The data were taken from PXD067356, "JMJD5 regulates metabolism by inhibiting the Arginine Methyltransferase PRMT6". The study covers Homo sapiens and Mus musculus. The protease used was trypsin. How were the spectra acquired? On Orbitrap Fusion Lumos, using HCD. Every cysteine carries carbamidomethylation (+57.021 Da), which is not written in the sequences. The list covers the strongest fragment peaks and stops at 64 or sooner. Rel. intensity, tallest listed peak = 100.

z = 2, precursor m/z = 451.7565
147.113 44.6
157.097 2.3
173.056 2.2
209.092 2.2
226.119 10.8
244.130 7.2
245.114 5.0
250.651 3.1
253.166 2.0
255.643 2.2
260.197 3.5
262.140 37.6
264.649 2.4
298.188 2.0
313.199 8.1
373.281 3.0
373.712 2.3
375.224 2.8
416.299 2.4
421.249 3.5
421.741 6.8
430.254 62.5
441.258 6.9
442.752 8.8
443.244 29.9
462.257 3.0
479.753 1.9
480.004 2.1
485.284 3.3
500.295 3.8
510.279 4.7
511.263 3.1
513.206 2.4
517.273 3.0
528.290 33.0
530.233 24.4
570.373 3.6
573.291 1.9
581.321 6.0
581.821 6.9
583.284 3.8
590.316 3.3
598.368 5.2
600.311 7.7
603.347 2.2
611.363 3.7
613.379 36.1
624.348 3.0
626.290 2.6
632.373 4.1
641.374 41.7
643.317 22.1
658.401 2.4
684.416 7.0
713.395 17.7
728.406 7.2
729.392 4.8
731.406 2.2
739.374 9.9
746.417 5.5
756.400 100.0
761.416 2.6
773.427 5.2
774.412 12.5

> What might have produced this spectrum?
1. [Carbamyl]-IRQSIDK | probable, 90%

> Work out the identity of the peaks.
y1 +K at 147.113, y2 +D at 262.140, y3 +I at 375.224, y4 +S at 462.257, y5 +Q at 590.316, y6 +R at 746.417, y6(2+) at 373.712, b1 +[Carbamyl]-I at 157.097, b2 +R at 313.199, b3 +Q at 441.258, b4 +S at 528.290, b4(2+) at 264.649, b5 +I at 641.374, b6 +D at 756.400, y2-H2O at 244.130, y2-NH3 at 245.114, y5-NH3 at 573.291, y6-H2O at 728.406, y6-NH3 at 729.392, b4-H2O at 510.279, b4-NH3 at 511.263, b4-H2O(2+) at 255.643, b5-NH3 at 624.348, b6-NH3 at 739.374, a4 at 500.295, a5 at 613.379, p-H2O(2+) at 442.752, p-NH3(2+) at 443.244, internal-RQSI at 485.284

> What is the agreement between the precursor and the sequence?
Error in ppm: +0.4 (calculated m/z 451.7563).

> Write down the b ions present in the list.
b1, b2, b3, b4, b5 and b6.

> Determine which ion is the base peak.
m/z 756.400 represents b6, namely the first 6 residues (IRQSID), charge 1+.

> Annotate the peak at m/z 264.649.
What appears at m/z 264.649 is b4(2+), namely the first 4 residues (IRQS), charge 2+.